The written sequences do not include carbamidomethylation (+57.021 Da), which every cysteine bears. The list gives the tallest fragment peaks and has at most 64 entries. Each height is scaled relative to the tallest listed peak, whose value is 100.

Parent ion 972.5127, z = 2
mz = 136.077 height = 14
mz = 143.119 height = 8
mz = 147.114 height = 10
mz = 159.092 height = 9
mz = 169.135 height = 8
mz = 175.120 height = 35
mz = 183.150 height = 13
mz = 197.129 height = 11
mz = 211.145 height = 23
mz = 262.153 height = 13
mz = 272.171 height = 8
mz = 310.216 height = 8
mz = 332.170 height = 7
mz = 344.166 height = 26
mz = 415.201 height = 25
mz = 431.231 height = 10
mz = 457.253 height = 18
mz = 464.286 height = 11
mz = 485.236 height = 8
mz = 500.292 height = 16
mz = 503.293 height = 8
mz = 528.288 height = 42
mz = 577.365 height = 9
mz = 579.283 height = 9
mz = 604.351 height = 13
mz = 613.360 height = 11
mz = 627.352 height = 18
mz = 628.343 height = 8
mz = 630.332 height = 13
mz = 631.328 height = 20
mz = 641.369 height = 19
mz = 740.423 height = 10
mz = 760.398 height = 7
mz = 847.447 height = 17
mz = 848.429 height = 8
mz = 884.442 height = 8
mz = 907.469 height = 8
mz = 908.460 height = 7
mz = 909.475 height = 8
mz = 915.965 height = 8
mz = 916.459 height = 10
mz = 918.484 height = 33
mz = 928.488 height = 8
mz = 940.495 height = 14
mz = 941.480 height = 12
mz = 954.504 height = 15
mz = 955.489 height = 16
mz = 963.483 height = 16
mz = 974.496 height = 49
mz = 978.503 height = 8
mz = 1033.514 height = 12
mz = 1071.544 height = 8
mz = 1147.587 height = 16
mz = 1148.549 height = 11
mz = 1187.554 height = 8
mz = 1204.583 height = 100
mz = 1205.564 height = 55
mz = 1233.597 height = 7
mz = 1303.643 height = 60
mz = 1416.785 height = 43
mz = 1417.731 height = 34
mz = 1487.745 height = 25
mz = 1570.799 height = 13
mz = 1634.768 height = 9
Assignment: IPVM[Oxidation]ALVGNDAGWTQISR
Confidence: 99%
Molecular formula: C85H138N24O26S
Precursor error: +8.9 ppm
Explained intensity: 58%
Bond coverage: 14 of 17
Protein: 2-hydroxyacyl-CoA lyase 2 (ILVBL, A1L0T0)
Species: Homo sapiens
Neutral mass: 1943.011 Da
Residues the ladder does not order: G8-N9, G12-W13, Q15-I16
Fragment annotation:
ion	m/z
Imm-W	159.092
internal PV-CO	169.135
y1	175.120
a2	183.150
internal PV	197.129
b2	211.145
y2	262.153
b3	310.216
internal PVM[Oxidation]	344.166
internal PVM[Oxidation]A	415.201
internal VM[Oxidation]AL	431.231
b4	457.253
b5-CH4SO	464.286
a5	500.292
y4	503.293
b5	528.288
y5	604.351
internal PVM[Oxidation]ALV	627.352
b6	641.369
b7	740.423
y7	847.447
y17++	915.965
y17++ iso1	916.459
y8	918.484
prec-H2O++	963.483
y9	1033.514
y11-NH3	1187.554
y11	1204.583
y12	1303.643
y14	1487.745
y15-CH4SO	1570.799
y15	1634.768

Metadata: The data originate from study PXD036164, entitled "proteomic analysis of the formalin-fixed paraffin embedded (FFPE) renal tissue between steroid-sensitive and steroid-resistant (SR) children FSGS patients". The sample analysed here came from Homo sapiens. Sample details: material: kidney biopsy, formalin-fixed paraffin-embedded; clinical group: focal segmental glomerulosclerosis (children). Protein cleavage by trypsin. Recorded with HCD fragmentation (instrument: Q Exactive HF).